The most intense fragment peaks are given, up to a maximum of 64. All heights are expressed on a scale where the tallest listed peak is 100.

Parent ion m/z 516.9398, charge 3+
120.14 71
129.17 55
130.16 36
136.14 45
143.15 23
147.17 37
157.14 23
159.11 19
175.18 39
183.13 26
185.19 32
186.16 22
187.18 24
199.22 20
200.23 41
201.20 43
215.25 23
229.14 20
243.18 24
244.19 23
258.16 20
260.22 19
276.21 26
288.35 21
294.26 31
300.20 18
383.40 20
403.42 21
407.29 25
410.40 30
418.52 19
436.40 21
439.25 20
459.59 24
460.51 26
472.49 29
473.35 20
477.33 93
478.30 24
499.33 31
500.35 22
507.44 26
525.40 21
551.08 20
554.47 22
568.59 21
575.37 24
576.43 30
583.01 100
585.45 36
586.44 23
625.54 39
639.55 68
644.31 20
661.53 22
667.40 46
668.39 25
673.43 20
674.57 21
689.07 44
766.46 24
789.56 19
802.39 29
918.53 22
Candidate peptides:
1. [+57.0215]-VHIFQTVDLYEK | medium, 80%
2. VH[+57.0215]IFQTVDLYEK | very low, 10%
Too few site-determining ions to place the modification firmly.
Observed mass: 1547.798 Da
Assignments (best match): y1 = 147.17; y2 = 276.21; y3 = 439.25; y5 = 667.40; y6 = 766.46; b1 = 157.14; b2 = 294.26; b3 = 407.29; b4 = 554.47; b8 2+ = 499.33; y2-H2O = 258.16; a1 or y1-H2O = 129.17; imm(F) = 120.14; imm(Y) = 136.14; y5 isotope = 668.39

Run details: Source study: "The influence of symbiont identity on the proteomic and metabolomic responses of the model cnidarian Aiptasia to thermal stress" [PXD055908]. Derived from Exaiptasia diaphana. The proteins underwent trypsin digestion. Fragmentation: HCD; instrument: Orbitrap Fusion Lumos. Fragment m/z values are accurate only to about 0.5.